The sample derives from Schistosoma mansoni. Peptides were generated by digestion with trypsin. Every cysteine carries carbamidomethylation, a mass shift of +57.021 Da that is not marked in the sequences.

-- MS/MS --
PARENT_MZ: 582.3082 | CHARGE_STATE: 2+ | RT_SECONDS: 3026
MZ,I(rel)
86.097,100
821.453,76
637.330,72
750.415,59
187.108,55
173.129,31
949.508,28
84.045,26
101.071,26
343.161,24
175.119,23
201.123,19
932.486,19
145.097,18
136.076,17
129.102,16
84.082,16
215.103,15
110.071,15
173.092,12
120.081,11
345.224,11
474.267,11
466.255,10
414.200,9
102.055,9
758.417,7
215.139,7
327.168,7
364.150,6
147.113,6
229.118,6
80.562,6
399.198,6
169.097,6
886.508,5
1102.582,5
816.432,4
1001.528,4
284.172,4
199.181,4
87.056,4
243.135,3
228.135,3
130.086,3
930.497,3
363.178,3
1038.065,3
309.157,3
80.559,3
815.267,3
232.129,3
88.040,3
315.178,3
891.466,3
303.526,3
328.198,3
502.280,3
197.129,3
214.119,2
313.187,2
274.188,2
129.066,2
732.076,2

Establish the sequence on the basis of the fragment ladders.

The precursor's neutral mass is 1162.602 Da, given m/z 582.3082 and charge 2+.

y ions, from the C-terminus, starting at water plus a proton (19.018):
y1 175.119: +156.101 = R
y2 274.188: +99.069 = V
y3 345.224: +71.036 = A
y4 474.267: +129.043 = E
y5 637.330: +163.063 = Y
y6 750.415: +113.085 = L/I
y7 821.453: +71.038 = A
y8 949.508: +128.055 = Q
From the last y ion to the whole peptide (MH+): 214.10 = possibly D + V

b series from the N-terminal end, starting value H+ (1.007):
b2 215.103: +214.096 = possibly D + V
b3 343.161: +128.058 = Q
b4 414.200: +71.039 = A

Result: [214.096 Da]QALYEAVR, incomplete where a mass is shown. Read L as L or I.

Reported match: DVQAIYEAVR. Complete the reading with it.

214.096 = DV (calculated 214.095)
Whole peptide: calculated 1162.598 Da, measured 1162.602.

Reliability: confident, 99%
Ions assigned: 84.045 (immonium E-H2O), 86.097 (immonium L/I), 88.040 (a1), 101.071 (immonium Q), 102.055 (immonium E), 136.076 (immonium Y), 175.119 (y1), 187.108 (a2), 215.103 (b2), 228.135 (internal-VQ), 274.188 (y2), 313.187 (internal-QAI), 328.198 (y3-NH3), 343.161 (b3), 345.224 (y3), 364.150 (internal-YEA), 414.200 (b4), 466.255 (y8-H2O++), 474.267 (y4), 637.330 (y5), 750.415 (y6), 821.453 (y7), 932.486 (y8-NH3), 949.508 (y8)